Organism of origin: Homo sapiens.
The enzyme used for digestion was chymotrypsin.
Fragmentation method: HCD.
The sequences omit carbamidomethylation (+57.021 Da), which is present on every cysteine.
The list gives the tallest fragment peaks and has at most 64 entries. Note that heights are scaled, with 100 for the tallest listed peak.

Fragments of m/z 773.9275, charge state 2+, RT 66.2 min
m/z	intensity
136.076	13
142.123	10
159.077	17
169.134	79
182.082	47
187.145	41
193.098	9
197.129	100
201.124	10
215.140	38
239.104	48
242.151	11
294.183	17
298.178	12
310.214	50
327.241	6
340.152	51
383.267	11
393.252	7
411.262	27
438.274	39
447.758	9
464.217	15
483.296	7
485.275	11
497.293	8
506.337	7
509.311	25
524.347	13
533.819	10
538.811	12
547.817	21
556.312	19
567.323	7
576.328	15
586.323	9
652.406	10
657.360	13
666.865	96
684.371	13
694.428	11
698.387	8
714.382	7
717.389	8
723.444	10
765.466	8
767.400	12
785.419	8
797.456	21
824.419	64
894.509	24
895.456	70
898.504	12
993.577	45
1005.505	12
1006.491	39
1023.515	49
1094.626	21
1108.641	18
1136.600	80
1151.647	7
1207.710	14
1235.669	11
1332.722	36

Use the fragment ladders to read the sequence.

Precursor m/z = 773.9275, charge = 2+, neutral mass = 1545.840 Da.

y fragments, read from the C-terminus, starting with one water and one proton (19.018):
y1 182.082: +163.064 = Y
y2 239.104: +57.022 = G
y3 340.152: +101.048 = T
y(n) 767.400: +427.248 = an unresolved gap
y(n) 824.419: +57.019 = G
y(n) 895.456: +71.037 = A
y(n) 1023.515: +128.059 = Q
y(n) 1136.600: +113.085 = L/I
y(n) 1235.669: +99.069 = V
y(n) 1332.722: +97.053 = P
Beyond the last y ion, up to the whole peptide (MH+): 214.13 = a mass that would fit L/I + T

The b ladder begins at 1.007 (a proton) and is read from the N-terminus:
b2 215.140: +214.133 = a mass that would fit L/I + T
b4 411.262: +196.122 = a mass that would fit P + V
b5 524.347: +113.085 = L/I
b6 652.406: +128.059 = Q
b7 723.444: +71.038 = A
b(n) 1108.641: +385.197 = an unresolved gap
b(n) 1207.710: +99.069 = V
Remainder from the last b ion to MH+ minus water: 321.13 = an unresolved gap

Across the two ladders, b 1108.641 to the complement of y 767.400: 328.19 = an unresolved gap

That gives <gap 214.133>PVLQAG<gap 328.19>VTGY; these steps do not settle the rest. Mass does not tell L from I, so L stands for either.

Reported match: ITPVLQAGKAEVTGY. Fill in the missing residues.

The gap of 214.133 is IT, calculated 214.132.
The gap of 328.19 is KAE, calculated 328.175.
Total: 1545.840 Da calculated, 1545.840 Da from the precursor.

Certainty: near certain, 99%
Fragment annotation:
| m/z | ion |
|---|---|
| 197.13 | b2-H2O |
| 666.87 | y13^2 |
| 1136.60 | y11 |
| 895.46 | y9 |
| 824.42 | y8 |
| 340.15 | y3 |
| 310.21 | internal PVL |
| 1023.52 | y10 |
| 239.10 | y2 |
| 182.08 | y1 |
| 187.15 | a2 |
| 1006.49 | y10-NH3 |
| 438.27 | internal PVLQ |
| 215.14 | b2 |
| 1332.72 | y13 |
| 411.26 | b4 |
| 509.31 | internal PVLQA |
| 1108.64 | b11 |
| 294.18 | b3-H2O |
| 159.08 | internal TG |
| 1207.71 | b12 |
| 524.35 | b5 |
| 136.08 | Imm-Y |
| 1005.51 | y10-H2O |
| 767.40 | y7 |
| 298.18 | internal TPV |
| 383.27 | a4 |
| 242.15 | internal LQ |
| 1235.67 | y12 |
| 201.12 | internal VT |
| 723.44 | b7 |
| 652.41 | b6 |
| 717.39 | y14^2 |
| 506.34 | b5-H2O |
| 393.25 | b4-H2O |